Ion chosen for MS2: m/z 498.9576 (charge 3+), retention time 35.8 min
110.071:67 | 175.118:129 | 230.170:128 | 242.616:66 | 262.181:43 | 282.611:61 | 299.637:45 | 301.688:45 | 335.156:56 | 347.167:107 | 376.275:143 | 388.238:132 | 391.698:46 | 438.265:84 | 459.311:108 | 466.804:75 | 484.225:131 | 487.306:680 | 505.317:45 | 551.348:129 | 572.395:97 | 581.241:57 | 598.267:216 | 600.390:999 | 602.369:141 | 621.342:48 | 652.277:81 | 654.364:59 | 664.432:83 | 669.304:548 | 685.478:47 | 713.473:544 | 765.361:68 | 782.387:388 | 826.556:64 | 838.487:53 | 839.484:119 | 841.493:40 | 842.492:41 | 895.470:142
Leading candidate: (tmt)-GTVIIIANHGDR
Assignment confidence: near certain
Elemental formula: C62[13C]4H112N19[15N]O19 | Calculated mass: 1493.8517 Da | Mass error: -0.5 ppm | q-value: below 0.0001 | Protein: UTP--glucose-1-phosphate uridylyltransferase (UGP2, A0ABI7VS35) | Protein's organism: Felis catus
Peak identities:
mz,ion
175.12,y1
347.17,y3
484.23,y4
242.62,y4++
598.27,y5
299.64,y5++
669.30,y6
335.16,y6++
782.39,y7
391.70,y7++
895.47,y8
388.24,b2
487.31,b3
600.39,b4
713.47,b5
826.56,b6
581.24,y5-NH3
652.28,y6-NH3
765.36,y7-NH3
459.31,a3
572.40,a4
685.48,a5
110.07,immonium H
230.17,cleaved tag

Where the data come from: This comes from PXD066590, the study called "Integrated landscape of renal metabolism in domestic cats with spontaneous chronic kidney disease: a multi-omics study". Sample origin: Felis catus. Sample conditions: material: kidney cortex. The proteins were cleaved with trypsin. These spectra were measured on Orbitrap Fusion Lumos.